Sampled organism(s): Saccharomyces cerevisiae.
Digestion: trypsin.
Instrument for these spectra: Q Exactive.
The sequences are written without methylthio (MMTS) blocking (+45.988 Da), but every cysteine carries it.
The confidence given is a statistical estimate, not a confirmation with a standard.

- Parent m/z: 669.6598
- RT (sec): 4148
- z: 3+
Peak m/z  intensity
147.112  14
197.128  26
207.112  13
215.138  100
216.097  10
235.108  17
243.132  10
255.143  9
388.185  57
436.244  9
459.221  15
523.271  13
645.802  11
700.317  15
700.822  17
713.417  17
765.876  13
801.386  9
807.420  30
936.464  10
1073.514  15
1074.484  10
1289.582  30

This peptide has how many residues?
18 amino acid residues.

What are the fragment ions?
147.112 y1, 436.244 y4, 523.271 y5, 807.420 y8, 936.464 y9, 1073.514 y10, 1289.582 y12, 765.876 y14++, 801.386 y15++, 243.132 b2, 700.317 y13-H2O++, 700.822 y13-NH3++, 388.185 b3-H2O, 459.221 b4-H2O, 215.138 a2, 207.112 internal-YA-CO, 216.097 internal-QS, 235.108 internal-YA

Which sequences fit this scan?
EIYAIQSEHEGNISSTTK, probability 99%

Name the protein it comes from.
Putative protease AXL1 (AXL1, P40851), residues 149 to 166.

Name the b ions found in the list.
b2.

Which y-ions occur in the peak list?
y1, y4, y5, y8, y9, y10, y12, y14 and y15.